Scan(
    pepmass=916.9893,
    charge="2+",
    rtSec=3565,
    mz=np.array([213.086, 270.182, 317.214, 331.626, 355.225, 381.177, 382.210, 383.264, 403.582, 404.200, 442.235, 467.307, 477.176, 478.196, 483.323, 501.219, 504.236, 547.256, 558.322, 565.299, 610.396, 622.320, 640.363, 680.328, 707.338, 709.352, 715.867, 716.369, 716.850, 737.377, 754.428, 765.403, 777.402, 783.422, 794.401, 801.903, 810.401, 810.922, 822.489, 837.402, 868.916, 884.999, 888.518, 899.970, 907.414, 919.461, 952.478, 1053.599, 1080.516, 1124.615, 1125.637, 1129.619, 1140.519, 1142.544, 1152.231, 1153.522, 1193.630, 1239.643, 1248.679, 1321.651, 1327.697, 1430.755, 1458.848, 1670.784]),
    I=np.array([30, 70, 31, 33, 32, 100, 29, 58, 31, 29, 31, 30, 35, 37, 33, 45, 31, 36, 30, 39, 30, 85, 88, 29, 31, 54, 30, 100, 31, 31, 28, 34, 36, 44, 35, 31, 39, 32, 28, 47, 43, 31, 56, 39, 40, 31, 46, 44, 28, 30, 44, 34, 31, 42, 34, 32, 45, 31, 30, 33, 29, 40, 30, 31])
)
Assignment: VLQGLEIELQSQLSM[+15.9949]K at M+1 (prob. 60%)
Identified fragments: y3 381.177, y5 622.320, y6 709.352, y7 837.402, y11 1321.651, y14²⁺ 810.401, b6 640.363, y5-CH4SO 558.322, y13-H2O²⁺ 737.377, y14-NH3²⁺ 801.903, b11-NH3 1193.630

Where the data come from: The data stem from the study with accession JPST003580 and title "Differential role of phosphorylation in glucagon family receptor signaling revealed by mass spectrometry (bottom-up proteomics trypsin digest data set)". Origin (species): Homo sapiens. The peptides come from proteins digested with trypsin.